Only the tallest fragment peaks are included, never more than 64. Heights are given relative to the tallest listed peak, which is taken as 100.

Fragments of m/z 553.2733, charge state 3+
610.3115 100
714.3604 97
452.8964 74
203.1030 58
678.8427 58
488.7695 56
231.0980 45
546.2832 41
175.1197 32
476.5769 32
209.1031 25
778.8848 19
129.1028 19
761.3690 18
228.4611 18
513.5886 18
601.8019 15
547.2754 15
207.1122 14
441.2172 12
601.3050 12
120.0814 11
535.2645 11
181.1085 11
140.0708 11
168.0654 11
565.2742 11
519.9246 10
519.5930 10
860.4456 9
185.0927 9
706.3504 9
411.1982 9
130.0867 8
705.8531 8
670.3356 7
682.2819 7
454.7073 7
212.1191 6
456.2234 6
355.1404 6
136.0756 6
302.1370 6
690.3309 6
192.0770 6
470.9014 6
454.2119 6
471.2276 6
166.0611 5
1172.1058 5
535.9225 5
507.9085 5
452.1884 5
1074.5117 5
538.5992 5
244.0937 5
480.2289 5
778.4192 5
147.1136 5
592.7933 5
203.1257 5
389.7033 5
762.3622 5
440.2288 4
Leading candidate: TEAHQDVVGRFNER (prob. 99%)
Modifications: none | Formula: C69H108N24O24 | Monoisotopic mass: 1656.7968 Da | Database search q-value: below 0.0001 | Source protein: RNA cytidine acetyltransferase (NAT10, Q9H0A0) | Protein positions: 173-186 | Protein's organism: Homo sapiens | Stretches of unproven order: G9-R10, F11-E13
Fragment ions: 175.12 y_1 +R, 565.27 y_4 +FNE, 389.70 y_6 2+ +GR, 488.77 y_8 2+ +VV, 546.28 y_9 2+ +D, 610.31 y_10 2+ +Q, 678.84 y_11 2+ +H, 452.90 y_11 3+, 714.36 y_12 2+ +A, 476.58 y_12 3+, 778.88 y_13 2+ +E, 519.59 y_13 3+, 231.10 b_2 +TE, 302.14 b_3 +A, 682.28 b_6 +HQD, 547.28 b_10 2+, 761.37 y_6-NH3, 860.45 y_7-NH3, 601.31 y_10-H2O 2+, 601.80 y_10-NH3 2+, 670.34 y_11-NH3 2+, 705.85 y_12-NH3 2+, 203.10 a_2, 181.11 int(AH-CO), 209.10 int(AH), 244.09 int(QD), 452.19 int(AHQD), 120.08 imm. F, 519.92 y_13 3+ isotope, 706.35 y_12-NH3 2+ isotope

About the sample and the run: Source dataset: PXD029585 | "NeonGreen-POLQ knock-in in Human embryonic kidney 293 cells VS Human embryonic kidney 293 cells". Sample from Homo sapiens. Conditions of this sample: strain: HEK-293T; material: nuclear extract; extract: mNeonGreen-Trap immunoprecipitation. Enzymatic digestion was performed using trypsin. Spectra were recorded on Orbitrap Exploris 480 using HCD fragmentation.